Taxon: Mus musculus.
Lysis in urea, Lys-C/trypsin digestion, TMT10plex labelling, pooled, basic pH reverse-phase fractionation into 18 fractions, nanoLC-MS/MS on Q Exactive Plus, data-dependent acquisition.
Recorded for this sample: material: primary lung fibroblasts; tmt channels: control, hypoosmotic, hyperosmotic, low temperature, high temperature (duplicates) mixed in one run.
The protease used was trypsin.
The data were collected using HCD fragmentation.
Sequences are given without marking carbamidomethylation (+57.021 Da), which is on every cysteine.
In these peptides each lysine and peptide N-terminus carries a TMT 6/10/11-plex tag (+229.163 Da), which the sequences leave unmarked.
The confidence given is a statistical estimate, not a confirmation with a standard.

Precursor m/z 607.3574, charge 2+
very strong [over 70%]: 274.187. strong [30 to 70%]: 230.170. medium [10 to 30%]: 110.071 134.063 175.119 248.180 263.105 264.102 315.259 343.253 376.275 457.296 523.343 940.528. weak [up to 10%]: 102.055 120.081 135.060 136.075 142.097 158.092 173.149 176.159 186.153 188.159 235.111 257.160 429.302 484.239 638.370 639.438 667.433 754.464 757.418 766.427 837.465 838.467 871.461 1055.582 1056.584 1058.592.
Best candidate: LNPLSADVR
Certainty: confident, 99%
Chemical formula: C50[13C]4H93N14[15N]O16
Protein match: Leucine-rich repeat-containing protein 20 (Lrrc20, Q8CI70)
Species: Mus musculus
Residues whose order the peaks leave open: P3-L4, A6-D7
What each peak is: 274.187 y2, 230.170 whole tag, 175.119 y1, 457.296 b2, 940.528 b7, 343.253 b1, 315.259 a1, 257.160 y2-NH3, 757.418 y7, 158.092 y1-NH3, 871.461 y8, 667.433 b4, 429.302 a2, 754.464 b5, 484.239 internal PLSAD, 639.438 a4